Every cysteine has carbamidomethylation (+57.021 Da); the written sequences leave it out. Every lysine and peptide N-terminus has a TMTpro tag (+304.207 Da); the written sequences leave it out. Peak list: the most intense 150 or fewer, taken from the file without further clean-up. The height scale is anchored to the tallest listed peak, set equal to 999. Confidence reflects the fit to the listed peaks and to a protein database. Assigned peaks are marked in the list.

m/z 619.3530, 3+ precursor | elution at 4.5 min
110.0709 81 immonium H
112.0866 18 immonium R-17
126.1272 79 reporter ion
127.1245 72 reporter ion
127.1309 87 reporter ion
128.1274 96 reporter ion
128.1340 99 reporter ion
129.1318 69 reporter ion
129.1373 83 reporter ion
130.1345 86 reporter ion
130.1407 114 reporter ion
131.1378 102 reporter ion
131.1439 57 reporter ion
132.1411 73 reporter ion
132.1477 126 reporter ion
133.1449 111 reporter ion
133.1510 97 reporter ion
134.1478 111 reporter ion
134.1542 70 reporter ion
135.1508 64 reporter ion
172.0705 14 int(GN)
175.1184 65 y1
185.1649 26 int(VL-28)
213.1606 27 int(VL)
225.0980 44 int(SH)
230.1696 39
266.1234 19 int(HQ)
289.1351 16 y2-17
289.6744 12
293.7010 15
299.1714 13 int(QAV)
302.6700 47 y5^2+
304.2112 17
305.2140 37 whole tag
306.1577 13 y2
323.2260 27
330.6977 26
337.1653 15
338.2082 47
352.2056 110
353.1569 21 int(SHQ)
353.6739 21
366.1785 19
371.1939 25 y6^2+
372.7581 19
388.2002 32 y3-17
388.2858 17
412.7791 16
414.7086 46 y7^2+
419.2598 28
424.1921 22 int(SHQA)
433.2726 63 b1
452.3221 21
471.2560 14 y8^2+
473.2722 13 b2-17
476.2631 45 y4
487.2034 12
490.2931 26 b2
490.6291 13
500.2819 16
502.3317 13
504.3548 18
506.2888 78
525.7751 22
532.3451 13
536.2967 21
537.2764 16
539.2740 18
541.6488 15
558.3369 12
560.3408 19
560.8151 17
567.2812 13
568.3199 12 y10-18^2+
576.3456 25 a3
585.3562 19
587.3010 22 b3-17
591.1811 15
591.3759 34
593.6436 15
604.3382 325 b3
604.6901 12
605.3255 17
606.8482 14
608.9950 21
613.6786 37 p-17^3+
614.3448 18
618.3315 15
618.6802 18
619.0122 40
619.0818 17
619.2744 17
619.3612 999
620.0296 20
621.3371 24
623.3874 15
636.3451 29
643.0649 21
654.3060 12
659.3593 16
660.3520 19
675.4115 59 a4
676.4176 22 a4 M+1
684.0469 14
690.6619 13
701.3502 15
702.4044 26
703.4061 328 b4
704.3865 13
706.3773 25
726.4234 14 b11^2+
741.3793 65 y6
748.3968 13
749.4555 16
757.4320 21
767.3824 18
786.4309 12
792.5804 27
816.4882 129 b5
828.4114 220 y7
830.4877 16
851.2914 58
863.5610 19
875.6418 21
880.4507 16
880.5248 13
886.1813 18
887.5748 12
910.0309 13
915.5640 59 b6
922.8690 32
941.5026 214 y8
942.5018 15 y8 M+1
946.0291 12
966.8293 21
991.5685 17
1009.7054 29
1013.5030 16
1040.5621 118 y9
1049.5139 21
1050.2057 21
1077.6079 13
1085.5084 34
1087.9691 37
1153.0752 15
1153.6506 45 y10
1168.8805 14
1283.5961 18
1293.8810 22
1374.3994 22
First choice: QGNVLVISHQAVMR, probability 0.99
Chemical formula: C74[13C]7H139N23[15N]2O22S; Calculated mass: 1855.0423 Da; Mass error: -2.7 ppm; Explained intensity: 58%; Protein: 6-phosphofructo-2-kinase/fructose-2,6-bisphosphatase 2 (PFKFB2, O60825); Position in protein: 383-396; Taxon: Homo sapiens; Measured neutral mass: 1855.037 Da

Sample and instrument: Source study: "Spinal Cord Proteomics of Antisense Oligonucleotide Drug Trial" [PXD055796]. The sample material stems from Homo sapiens. Recorded for this sample: run type: fraction series; material: spinal cord tissue; extract: high-pH reversed-phase peptide fraction; fraction: 06. Enzyme: trypsin. The instrument was Orbitrap Astral, and the fragmentation method was HCD.